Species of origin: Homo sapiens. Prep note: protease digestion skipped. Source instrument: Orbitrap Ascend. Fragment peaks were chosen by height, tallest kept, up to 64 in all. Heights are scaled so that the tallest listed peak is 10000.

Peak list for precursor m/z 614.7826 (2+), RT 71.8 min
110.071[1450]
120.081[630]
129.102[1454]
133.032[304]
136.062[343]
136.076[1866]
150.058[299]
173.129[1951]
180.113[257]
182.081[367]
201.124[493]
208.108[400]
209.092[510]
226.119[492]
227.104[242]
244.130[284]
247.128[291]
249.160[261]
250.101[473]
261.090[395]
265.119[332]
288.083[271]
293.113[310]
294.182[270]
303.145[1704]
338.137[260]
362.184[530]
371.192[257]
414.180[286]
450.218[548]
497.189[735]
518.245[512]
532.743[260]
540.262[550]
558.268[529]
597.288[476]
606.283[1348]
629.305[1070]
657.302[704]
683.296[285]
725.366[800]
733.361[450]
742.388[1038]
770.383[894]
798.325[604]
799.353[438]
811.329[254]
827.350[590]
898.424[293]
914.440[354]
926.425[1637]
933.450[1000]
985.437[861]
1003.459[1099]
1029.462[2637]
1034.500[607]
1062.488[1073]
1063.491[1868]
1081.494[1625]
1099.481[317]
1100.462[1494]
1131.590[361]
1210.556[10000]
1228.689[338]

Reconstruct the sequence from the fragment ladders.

The precursor appears at m/z 614.7826 with charge 2+; its neutral mass is 1227.551 Da.

y ions in order from the C-terminus, measured from water plus a proton (19.018):
y2 303.145: +284.127 = a mass that would fit F + H
y(n) 799.353: +496.208 = an unread stretch
y(n) 985.437: +186.084 = W
y(n) 1100.462: +115.025 = D
Last y ion to whole peptide (MH+): 128.10 = K

The b series is read from the N-terminus and starts from a proton (1.007):
b2 244.130: +243.123 = a mass that would fit D + K, or R + S
b(n) 827.350: +583.220 = an unread stretch
b(n) 926.425: +99.075 = V
b(n) 1063.491: +137.066 = H
Remainder from the last b ion to MH+ minus water: 147.06 = F

Joining the ladders at b 827.350 and y 799.353: 397.14 = an unread stretch

Reading, N- to C-terminus: KDW[397.14]VHF (unresolved stretches are given as masses).

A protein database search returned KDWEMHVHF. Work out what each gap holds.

EMH weighs 397.142, for the gap of 397.14.
Peptide mass: 1227.550 Da (calculated).

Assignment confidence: firm, 99%
Matched peaks:
mz,ion
1063.49,b8
303.15,y2
926.43,b7
1100.46,y8
110.07,Imm-H
985.44,y7
120.08,Imm-F
827.35,b6
226.12,b2-H2O
799.35,y6
898.42,a7
414.18,b6++
244.13,b2
227.10,b2-NH3